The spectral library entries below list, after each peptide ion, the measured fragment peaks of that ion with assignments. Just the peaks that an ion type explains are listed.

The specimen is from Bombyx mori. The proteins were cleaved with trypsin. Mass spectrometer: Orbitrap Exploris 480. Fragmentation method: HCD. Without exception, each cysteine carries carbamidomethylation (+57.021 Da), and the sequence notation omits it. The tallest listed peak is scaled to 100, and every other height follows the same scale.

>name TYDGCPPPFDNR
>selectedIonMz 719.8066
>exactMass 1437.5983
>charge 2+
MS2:
175.120 <9> y1
237.124 <54> a2
265.119 <18> b2
279.099 <4> int YD
289.162 <29> y2
333.087 <5> int DGC
336.119 <3> int YDG
373.187 <12> y6^2
380.146 <11> b3
421.713 <15> y7^2
437.167 <4> b4
554.264 <4> int PPPFD
648.311 <15> y5
745.365 <24> y6
824.406 <3> y7-H2O
825.392 <8> y7-NH3
842.418 <100> y7
1002.449 <4> y8
1059.474 <12> y9
1174.499 <14> y10
$$$$
Confidence in the match: very high

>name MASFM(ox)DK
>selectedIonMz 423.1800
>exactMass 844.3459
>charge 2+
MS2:
104.053 <53> imm. M
120.081 <26> imm. F
129.102 <100> y1-H2O
130.087 <52> y1-NH3
147.113 <76> y1
175.090 <29> a2
579.279 <16> y5-CH4SO
643.278 <15> y5
650.315 <17> y6-CH4SO
714.313 <15> y6
$$$$
Confidence in the match: very high

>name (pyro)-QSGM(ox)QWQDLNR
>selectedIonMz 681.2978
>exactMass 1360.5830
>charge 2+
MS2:
159.092 <14> imm. W
175.119 <45> y1
272.134 <13> y2-NH3
289.163 <37> y2
385.221 <14> y3-NH3
402.247 <52> y3
403.129 <61> b4
420.155 <42> int SGM(ox)Q
467.188 <30> b5-CH4SO
517.274 <71> y4
531.188 <30> b5
627.323 <11> y5-H2O
628.305 <25> y5-NH3
645.333 <100> y5
653.267 <14> b6-CH4SO
717.268 <14> b6
814.393 <15> y6-NH3
831.413 <98> y6
942.448 <40> y7-NH3
959.471 <37> y7
$$$$
Confidence in the match: very high

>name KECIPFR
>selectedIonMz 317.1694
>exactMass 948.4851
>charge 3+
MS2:
101.108 <5> a1
120.081 <46> imm. F
133.043 <6> imm. C(cam)
158.093 <8> y1-NH3
175.119 <56> y1
210.124 <19> y3^2
217.134 <11> int PF-CO
240.135 <13> b2-H2O
245.130 <5> int PF
258.145 <7> b2
290.081 <5> int EC
305.160 <10> y2-NH3
322.188 <31> y2
400.166 <9> b3-H2O
401.153 <7> b3-NH3
401.230 <5> y3-H2O
402.215 <10> y3-NH3
418.177 <32> b3
419.241 <100> y3
$$$$
Confidence in the match: very high

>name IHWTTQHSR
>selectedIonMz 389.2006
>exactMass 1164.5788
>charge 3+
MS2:
159.092 <27> imm. W
175.120 <100> y1
251.151 <27> b2
262.152 <17> y2
351.507 <18> y8^3
399.211 <23> y3
628.318 <18> y5
729.366 <20> y6
$$$$
Confidence in the match: very high